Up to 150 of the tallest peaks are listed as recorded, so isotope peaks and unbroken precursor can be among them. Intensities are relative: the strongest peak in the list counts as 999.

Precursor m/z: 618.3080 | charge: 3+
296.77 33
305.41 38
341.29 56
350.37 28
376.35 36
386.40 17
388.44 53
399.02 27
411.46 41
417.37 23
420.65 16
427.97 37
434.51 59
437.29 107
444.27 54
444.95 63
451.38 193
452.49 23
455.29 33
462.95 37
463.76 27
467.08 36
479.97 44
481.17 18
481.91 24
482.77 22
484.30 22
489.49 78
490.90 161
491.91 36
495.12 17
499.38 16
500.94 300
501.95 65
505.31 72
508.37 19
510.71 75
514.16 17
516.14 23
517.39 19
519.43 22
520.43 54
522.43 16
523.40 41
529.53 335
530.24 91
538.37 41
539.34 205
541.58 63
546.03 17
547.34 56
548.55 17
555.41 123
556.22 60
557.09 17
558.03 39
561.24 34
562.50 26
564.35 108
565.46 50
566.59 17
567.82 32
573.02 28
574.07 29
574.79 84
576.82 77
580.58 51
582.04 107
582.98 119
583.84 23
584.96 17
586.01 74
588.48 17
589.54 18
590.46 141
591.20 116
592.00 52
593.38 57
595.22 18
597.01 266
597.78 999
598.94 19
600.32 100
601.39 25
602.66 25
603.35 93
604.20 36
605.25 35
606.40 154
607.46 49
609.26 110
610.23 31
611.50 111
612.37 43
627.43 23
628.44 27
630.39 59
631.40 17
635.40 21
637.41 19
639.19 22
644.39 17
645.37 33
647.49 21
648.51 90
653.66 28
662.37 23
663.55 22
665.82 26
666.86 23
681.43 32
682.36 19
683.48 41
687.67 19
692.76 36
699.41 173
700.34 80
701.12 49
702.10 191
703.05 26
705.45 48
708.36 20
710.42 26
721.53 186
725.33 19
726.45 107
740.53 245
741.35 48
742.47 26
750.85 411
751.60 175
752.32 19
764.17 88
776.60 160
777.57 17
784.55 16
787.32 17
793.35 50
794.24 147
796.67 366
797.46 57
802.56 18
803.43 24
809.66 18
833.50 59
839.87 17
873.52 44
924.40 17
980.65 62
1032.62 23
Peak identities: {"451.38": "y1 +K[+304.2071]", "611.50": "y2 +C[+57.0215]", "726.45": "y3 +D", "873.52": "y4 +M[+15.9949]", "437.29": "y4++", "539.34": "y6++ +GM[+15.9949]", "574.79": "y7++ +A", "603.35": "y8++ +G", "648.51": "b3 +[+304.2071]-ELT", "705.45": "b4 +G", "776.60": "b5 +A", "833.50": "b6 +G", "980.65": "b7 +M[+15.9949]", "490.90": "b7++", "564.35": "b8++ +M[+15.9949]", "529.53": "b2-H2O", "555.41": "b8-H2O++", "452.49": "y1 M+1", "612.37": "y2 M+1", "777.57": "b5 M+1"}
Candidates: {"[+304.2071]-ELTGAGM[+15.9949]M[+15.9949]DC[+57.0215]K[+304.2071]": "confident, 99%"}
Molecular formula: C63[13C]14H131N15[15N]4O26S3
Calculated monoisotopic mass: 1851.9026 Da
Precursor error: -0.2 ppm
Share of listed intensity explained: 21%
Bond coverage: 8 of 10
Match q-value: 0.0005
Source protein: Elongation factor Ts (tsf, A0A5P2AMX8)
Observed mass: 1851.902 Da

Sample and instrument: The sample comes from Streptomyces venezuelae. The study asks how the response regulator MtrA controls development in Streptomyces venezuelae, whose deletion mutant is bald on R2YE but sporulates on MYM agar. Wild-type and mtrA deletion strains were grown on MYM or R2YE (without glucose) agar and compared by TMT-multiplexed proteomics. Mycelium from 5-day agar colonies lysed (SDS, French press, boiling), methanol/chloroform precipitated, trypsin digested, TMT16plex (12 channels) labelled, pooled, high-pH reversed-phase fractionated, analysed on Orbitrap Eclipse with RTS. Recorded for this sample: strain: NRRL B-65442; material: mycelium from agar colonies; time: 5 days; mixed channels: wild type and mtrA deletion, each on MYM agar and R2YE agar; genome: NZ_CP018074.1. Digestion was done with trypsin. The fragmentation method was CID, and the measurements were made on Orbitrap Eclipse. Expect fragment mass errors of up to 0.5 m/z.